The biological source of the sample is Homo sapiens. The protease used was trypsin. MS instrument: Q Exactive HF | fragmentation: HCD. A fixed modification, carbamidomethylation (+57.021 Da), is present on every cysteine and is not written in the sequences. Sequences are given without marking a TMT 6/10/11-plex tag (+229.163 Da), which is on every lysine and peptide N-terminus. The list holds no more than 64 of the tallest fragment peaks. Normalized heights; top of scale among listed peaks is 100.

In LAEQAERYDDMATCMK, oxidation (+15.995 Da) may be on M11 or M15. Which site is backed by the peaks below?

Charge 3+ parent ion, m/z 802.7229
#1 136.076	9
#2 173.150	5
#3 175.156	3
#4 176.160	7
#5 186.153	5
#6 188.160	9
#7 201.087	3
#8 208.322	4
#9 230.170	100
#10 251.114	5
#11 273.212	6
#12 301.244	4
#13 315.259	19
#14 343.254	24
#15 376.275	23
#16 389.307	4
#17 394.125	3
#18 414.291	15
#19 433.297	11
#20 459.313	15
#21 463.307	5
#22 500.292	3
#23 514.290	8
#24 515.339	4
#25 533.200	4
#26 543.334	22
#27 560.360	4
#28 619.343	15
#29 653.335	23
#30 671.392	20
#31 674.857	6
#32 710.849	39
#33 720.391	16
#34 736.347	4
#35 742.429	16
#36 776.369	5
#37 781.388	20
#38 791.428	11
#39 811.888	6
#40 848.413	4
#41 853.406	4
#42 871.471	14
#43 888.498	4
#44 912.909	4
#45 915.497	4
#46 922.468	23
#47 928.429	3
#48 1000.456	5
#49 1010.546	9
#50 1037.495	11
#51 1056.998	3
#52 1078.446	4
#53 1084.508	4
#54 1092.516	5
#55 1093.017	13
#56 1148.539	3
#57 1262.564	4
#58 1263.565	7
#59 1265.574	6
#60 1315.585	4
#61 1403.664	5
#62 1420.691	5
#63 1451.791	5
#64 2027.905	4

Looking at b11^2 at 776.369 and b12^2 at 811.888, the match is with M15, not with M11. The modification is located at M15, i.e. LAEQAERYDDMATCM[Oxidation]K.

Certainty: very strong, 99%
Peaks accounted for: immonium Y (136.076), AE internal (201.087), tag ion (230.170), a1 (315.259), b1 (343.254), y1 (376.275), YDD internal (394.125), b2 (414.291), y2-CH4SO (459.313), b7^2 (514.290), a3 (515.339), b3 (543.334), y3-CH4SO (619.343), b9^2 (653.335), b4 (671.392), b10^2 (710.849), y4-CH4SO (720.391), b5 (742.429), b11^2 (776.369), prec-CH4SO^3 (781.388), y5-CH4SO (791.428), b12^2 (811.888), b13-H2O^2 (853.406), b6 (871.471), y6-CH4SO (922.468), b7-NH3 (1010.546), y7-CH4SO (1037.495), y9-CH4SO (1315.585), b10-NH3 (1403.664), b10 (1420.691)